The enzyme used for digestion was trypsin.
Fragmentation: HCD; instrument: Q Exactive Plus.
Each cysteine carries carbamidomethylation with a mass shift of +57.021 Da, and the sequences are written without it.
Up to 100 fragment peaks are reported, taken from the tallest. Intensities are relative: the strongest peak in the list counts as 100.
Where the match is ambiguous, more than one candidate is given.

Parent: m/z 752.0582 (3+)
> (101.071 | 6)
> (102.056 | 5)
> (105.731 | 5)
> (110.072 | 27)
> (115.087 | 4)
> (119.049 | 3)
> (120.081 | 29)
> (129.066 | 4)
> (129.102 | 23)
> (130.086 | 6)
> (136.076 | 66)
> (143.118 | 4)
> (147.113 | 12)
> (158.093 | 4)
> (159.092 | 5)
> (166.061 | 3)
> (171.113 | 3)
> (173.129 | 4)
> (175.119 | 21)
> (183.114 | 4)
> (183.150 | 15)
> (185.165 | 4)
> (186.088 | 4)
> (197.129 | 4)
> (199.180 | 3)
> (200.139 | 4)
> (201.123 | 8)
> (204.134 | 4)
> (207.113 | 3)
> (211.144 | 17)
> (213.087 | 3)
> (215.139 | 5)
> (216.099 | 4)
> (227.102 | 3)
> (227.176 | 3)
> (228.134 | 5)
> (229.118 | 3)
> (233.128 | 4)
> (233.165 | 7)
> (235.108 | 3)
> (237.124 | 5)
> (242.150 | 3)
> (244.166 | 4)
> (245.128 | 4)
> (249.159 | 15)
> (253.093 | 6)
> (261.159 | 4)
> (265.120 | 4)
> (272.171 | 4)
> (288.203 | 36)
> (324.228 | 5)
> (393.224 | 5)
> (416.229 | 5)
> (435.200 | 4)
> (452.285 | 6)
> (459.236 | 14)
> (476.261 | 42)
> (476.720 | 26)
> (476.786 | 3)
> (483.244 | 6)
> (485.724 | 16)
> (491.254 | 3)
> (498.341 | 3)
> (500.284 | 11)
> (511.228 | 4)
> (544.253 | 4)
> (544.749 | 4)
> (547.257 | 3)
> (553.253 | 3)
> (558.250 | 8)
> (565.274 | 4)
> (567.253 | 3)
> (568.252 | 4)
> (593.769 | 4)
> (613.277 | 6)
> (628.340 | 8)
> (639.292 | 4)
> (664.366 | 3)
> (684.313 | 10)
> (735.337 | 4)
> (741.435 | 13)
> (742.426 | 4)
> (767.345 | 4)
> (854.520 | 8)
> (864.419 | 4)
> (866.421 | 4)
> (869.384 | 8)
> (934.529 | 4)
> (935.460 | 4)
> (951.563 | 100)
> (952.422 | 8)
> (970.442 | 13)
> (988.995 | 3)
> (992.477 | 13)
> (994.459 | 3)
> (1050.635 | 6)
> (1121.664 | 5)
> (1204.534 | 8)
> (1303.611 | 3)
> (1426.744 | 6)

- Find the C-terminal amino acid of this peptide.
  R, arginine.

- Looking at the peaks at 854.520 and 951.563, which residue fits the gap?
  The residue matching the gap of 97.043 is proline (P), residue mass 97.053.

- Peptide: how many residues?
  Length: 20 residues.

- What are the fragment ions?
  y1 +R 175.12
y2 +L 288.20
y4 +PD 500.28
y5 +Q 628.34
y6 +I 741.44
y7 +L 854.52
y8 +P 951.56
y9 +V 1050.64
y10 +A 1121.66
b5 613.28
b6 +A 684.31
b8 +GQ 869.38
b8^2+ 435.20
b9 +T 970.44
b9^2+ 485.72
b10^2+ +Y 567.25
b11 +A 1204.53
b12 +V 1303.61
y1-NH3 158.09
y8-NH3 934.53
b9-H2O 952.42
b9-H2O^2+ 476.72
b10-H2O^2+ 558.25
b11-H2O^2+ 593.77
int AG 129.07
int AV-CO 143.12
int AV 171.11
int SL-CO 173.13
int SL-H2O 183.11
int PL-CO 183.15
int GQ 186.09
int VP 197.13
int LI-CO 199.18
int SL 201.12
int YA-CO 207.11
int PL 211.14
int PD 213.09
int LI 227.18
int DL 229.12
int YA 235.11
int TY-CO 237.12
int IQ 242.15
int TY 265.12
int PLI 324.23
int PLIQ 452.29
int PLIQPD 664.37
imm. Q 101.07
imm. H 110.07
imm. Y 136.08

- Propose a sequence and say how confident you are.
  M(ox)QHSLAGQTYAVPLIQPDLR
Est. probability: 99%

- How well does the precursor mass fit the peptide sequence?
  m/z calculated: 752.0598. Resulting error: -2.1 ppm.

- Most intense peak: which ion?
  At m/z 951.563: y8, corresponding to the last 8 residues (PLIQPDLR), charge 1+.

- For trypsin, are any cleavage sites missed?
  Missed sites: 0.

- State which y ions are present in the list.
  y1, y2, y4, y5, y6, y7, y8, y9 and y10.